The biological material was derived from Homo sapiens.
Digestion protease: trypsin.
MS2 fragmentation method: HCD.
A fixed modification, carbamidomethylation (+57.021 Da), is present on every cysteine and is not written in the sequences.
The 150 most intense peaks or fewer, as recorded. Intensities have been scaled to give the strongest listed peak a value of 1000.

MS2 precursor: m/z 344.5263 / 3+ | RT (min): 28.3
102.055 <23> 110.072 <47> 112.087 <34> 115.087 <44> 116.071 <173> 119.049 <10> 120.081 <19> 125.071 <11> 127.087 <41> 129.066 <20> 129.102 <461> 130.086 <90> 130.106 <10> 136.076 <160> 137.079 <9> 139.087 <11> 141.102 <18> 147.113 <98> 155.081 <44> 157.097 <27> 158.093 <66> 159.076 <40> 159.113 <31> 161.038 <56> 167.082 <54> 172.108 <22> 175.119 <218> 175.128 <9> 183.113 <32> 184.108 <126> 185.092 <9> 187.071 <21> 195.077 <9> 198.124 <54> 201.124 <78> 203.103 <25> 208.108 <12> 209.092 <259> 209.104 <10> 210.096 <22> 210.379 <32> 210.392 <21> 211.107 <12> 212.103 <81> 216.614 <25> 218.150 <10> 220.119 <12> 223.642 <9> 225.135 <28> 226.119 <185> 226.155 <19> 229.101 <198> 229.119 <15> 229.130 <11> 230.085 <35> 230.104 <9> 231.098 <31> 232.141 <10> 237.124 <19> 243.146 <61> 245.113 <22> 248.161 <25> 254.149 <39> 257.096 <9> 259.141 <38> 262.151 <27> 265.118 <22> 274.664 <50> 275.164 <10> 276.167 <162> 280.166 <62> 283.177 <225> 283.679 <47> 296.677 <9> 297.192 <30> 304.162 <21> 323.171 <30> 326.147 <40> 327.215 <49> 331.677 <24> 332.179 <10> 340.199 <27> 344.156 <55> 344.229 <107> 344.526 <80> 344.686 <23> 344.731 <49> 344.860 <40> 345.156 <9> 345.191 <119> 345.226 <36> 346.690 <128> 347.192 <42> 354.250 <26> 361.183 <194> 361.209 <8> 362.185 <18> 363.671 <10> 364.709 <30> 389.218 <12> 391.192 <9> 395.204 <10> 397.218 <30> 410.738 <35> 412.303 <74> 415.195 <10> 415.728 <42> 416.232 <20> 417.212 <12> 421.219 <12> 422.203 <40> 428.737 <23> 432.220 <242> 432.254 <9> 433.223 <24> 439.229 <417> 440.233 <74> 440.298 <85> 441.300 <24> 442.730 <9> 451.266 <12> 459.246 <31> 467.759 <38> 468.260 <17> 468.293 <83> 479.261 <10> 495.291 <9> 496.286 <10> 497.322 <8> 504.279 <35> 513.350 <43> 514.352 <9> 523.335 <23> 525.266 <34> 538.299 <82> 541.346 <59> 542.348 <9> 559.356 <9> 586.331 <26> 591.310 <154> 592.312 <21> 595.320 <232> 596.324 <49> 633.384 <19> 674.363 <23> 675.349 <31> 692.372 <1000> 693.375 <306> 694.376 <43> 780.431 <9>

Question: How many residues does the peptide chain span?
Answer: Peptide length = 9 residues.

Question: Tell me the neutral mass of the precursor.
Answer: Neutral mass = 3 × (m/z − 1.00728) = 1030.557 Da.

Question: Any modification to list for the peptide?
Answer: No reportable modification.

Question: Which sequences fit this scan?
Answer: PNKPGVYTR
Confidence: 99%

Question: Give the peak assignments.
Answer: 692.372 y6; 129.102 internal-GV-CO; 439.229 y3; 693.375 y6 M+1; 595.320 y5; 283.177 internal-KPG; 175.119 y1; 276.167 y2; 136.076 imm(Y); 346.690 y6++; 184.108 a2; 538.299 y4; 212.103 b2; 344.526 precursor+++; 440.233 y3 M+1; 158.093 y1-NH3; 243.146 internal-NK; 596.324 y5 M+1; 155.081 internal-PG; 694.376 y6 M+2; 347.192 y6++ M+1; 127.087 internal-PG-CO; 344.860 precursor+++ M+1; 422.203 y3-NH3; 254.149 internal-PGV; 467.759 y8++; 259.141 y2-NH3; 410.738 y7++; 112.087 imm(R-NH3); 675.349 y6-NH3; 459.246 y8-NH3++; 323.171 b3-NH3; 397.218 internal-NKPG; 340.199 b3; 157.097 internal-GV; 674.363 y6-H2O; 265.118 internal-YT; 237.124 internal-YT-CO; 226.155 internal-KP; 468.260 y8++ M+1; 421.219 y3-H2O; 417.212 internal-PGVY; 220.119 y3++; 130.106 internal-GV-CO M+1; 195.077 b2-NH3; 137.079 imm(Y) M+1

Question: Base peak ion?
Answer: The ion y6 accounts for m/z 692.372: the last 6 residues (PGVYTR), charge 1+.

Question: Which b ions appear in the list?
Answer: b2 and b3.

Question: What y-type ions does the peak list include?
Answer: y1, y2, y3, y4, y5, y6, y7 and y8.

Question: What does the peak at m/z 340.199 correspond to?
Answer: m/z 340.199 represents b3, namely the first 3 residues (PNK), charge 1+.